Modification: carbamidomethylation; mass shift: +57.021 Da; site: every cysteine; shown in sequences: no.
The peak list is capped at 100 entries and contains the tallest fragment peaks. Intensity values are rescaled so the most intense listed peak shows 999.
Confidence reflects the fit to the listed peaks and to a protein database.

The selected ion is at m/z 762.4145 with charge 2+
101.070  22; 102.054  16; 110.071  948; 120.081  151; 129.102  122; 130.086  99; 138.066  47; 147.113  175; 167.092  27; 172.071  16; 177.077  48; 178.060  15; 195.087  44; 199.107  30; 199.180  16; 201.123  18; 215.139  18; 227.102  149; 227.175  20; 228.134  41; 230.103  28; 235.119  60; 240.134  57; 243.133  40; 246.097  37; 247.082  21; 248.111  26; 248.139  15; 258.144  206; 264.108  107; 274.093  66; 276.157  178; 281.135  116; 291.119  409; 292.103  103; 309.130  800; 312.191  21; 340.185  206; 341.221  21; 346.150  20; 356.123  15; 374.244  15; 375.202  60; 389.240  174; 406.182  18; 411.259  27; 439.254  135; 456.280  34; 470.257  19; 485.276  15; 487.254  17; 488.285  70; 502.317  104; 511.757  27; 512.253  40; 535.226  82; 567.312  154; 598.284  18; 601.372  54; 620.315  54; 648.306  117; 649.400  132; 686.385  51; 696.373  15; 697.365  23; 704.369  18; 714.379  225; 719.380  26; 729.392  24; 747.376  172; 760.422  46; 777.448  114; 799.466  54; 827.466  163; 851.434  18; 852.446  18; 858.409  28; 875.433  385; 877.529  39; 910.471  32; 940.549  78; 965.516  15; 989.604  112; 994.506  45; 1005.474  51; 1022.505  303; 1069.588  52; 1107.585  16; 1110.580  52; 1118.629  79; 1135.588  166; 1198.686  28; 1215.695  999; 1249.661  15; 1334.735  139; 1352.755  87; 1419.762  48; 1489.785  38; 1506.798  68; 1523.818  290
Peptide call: NGHPEIVQFLLEK (high)
Chemical formula: C70H110N18O20
Theoretical neutral mass: 1522.8144 Da
Precursor mass error: +0.0 ppm
Intensity explained: 83%
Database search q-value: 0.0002
Measured neutral mass: 1522.814 Da
Order not fixed by the main ion series: N1-G2
Labelled peaks: {"y10+": 1215.695, "immonium H": 110.071, "b3+": 309.130, "b3-H2O+": 291.119, "b8+": 875.433, "b9+": 1022.505, "parent+": 1523.818, "internal PEIVQF": 714.379, "y2-H2O+": 258.144, "internal PEI": 340.185, "y2+": 276.157, "y1+": 147.113, "y3+": 389.240, "b7+": 747.376, "b10+": 1135.588, "internal PEIVQ": 567.312, "immonium F": 120.081, "internal PE": 227.102, "y11-H2O+": 1334.735, "internal PEIV": 439.254, "y1-H2O+": 129.102, "b6+": 648.306, "a3+": 281.135, "y6+": 777.448, "y8+": 989.604, "y4+": 502.317, "b3-NH3+": 292.103, "y1-NH3+": 130.086, "y11+": 1352.755, "b5+": 535.226, "y9+": 1118.629, "internal IVQF": 488.285, "internal HP": 235.119, "internal VQF": 375.202, "a6+": 620.315, "b9-NH3+": 1005.474, "y6-NH3+": 760.422, "a9+": 994.506, "internal GH": 195.087, "internal VQ": 228.134, "internal EI": 243.133, "internal PE-CO": 199.107, "b8-NH3+": 858.409, "y10-NH3+": 1198.686, "internal GH-CO": 167.092, "b9++": 511.757, "a7+": 719.380, "immonium Q": 101.070, "internal IVQ": 341.221, "internal LL": 227.175, "internal EIVQ": 470.257, "internal EI-CO": 215.139, "b4+": 406.182, "b2+": 172.071, "internal LL-CO": 199.180, "immonium E": 102.054, "internal FLL": 374.244}

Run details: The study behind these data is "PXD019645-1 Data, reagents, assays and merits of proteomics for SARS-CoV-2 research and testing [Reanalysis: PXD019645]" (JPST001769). The digestion used trypsin. Source instrument: Orbitrap Fusion Lumos.